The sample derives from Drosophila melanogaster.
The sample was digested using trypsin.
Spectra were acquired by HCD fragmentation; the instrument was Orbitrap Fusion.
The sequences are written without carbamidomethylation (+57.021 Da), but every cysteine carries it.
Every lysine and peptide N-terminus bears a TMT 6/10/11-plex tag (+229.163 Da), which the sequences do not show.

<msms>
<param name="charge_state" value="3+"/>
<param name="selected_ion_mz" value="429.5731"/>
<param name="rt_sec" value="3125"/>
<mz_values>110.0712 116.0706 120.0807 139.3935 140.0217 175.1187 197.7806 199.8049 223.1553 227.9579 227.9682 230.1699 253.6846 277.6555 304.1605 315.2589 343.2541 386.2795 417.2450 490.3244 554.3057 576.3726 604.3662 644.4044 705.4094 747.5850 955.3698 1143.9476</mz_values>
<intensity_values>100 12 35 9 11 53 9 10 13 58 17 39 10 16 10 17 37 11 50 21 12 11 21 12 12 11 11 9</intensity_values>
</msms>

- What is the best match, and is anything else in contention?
  #1 LFNEHIER	near certain, 99%

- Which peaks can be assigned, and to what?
  110.0712 [immonium H] | 175.1187 [y1] | 417.2450 [y3] | 230.1699 [intact tag] | 343.2541 [b1] | 120.0807 [immonium F] | 604.3662 [b3] | 490.3244 [b2] | 315.2589 [a1] | 277.6555 [y4^2+] | 554.3057 [y4] | 576.3726 [a3] | 304.1605 [y2]